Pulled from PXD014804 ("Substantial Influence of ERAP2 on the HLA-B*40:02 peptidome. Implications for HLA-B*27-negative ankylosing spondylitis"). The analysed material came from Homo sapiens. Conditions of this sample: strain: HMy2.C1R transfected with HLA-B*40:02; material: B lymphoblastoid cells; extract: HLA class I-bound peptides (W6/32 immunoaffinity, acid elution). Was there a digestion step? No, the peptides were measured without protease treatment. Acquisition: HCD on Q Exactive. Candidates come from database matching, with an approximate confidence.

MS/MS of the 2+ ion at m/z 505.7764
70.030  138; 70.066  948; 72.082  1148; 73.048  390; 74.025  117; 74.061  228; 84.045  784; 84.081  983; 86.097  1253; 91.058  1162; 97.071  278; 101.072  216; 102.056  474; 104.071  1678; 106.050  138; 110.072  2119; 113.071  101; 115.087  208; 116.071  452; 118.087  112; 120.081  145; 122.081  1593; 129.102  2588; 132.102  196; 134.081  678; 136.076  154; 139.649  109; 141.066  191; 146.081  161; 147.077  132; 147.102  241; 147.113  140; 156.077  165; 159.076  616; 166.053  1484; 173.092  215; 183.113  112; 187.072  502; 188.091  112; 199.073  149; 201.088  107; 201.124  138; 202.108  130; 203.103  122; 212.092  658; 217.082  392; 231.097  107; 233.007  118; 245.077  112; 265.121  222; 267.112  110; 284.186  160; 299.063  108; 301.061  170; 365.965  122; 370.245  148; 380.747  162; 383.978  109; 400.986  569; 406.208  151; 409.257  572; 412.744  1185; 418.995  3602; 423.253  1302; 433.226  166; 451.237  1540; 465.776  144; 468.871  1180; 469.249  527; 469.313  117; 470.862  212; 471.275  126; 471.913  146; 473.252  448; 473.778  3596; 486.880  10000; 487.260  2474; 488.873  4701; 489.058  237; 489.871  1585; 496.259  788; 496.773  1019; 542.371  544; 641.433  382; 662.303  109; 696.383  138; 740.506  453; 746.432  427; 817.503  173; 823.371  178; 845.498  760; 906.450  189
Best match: GEKRKFVM[+15.9949]
ID confidence: 90%
Calculated mass: 1009.5379 Da | Precursor error: +0.4 ppm | Explained intensity: 23% | Cleavages seen: 4 of 7 | Protein match: Eukaryotic translation initiation factor 2 subunit 2 (EIF2S2, P20042) | Organism: Homo sapiens | Precursor neutral mass: 1009.538 Da
Fragment assignments: 72.082 [immonium V], 84.045 [immonium E-18], 84.081 [immonium K-17], 102.056 [immonium E], 120.081 [immonium F], 159.076 [a2], 166.053 [y1], 187.072 [b2], 201.124 [y2-64], 265.121 [y2], 380.747 [y6-64^2], 412.744 [y6^2], 423.253 [b7^2], 473.778 [p-64^2], 496.773 [p-18^2], 696.383 [y5], 746.432 [b6], 817.503 [a7], 845.498 [b7]